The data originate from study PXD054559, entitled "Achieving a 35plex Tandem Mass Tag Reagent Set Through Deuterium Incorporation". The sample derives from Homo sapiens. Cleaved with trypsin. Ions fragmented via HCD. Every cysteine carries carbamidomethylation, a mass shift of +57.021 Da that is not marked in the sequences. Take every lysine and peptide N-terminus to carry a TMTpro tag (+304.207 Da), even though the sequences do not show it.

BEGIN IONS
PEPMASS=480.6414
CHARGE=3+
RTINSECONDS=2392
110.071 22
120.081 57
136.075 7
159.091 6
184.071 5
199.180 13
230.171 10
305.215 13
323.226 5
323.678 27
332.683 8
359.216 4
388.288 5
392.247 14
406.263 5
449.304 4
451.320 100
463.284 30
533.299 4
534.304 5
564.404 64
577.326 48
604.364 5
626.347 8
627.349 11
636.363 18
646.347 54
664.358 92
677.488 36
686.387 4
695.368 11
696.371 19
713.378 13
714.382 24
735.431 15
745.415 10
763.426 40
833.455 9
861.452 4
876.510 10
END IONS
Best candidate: SANSVLIK [99%]
Molecular formula: C52[13C]14H116N12[15N]4O18
Monoisotopic mass: 1438.9005 Da
Error: +1.3 ppm
Share of listed intensity explained: 65%
Taxon: Homo sapiens
Precursor neutral mass: 1438.902 Da
Stretches of unproven order: none
Fragment annotation: 451.320 = y1; 564.404 = y2; 677.488 = y3; 392.247 = b1; 463.284 = b2; 577.326 = b3; 664.358 = b4; 763.426 = b5; 876.510 = b6; 646.347 = b4-H2O; 745.415 = b5-H2O; 636.363 = a4; 735.431 = a5; 305.215 = intact tag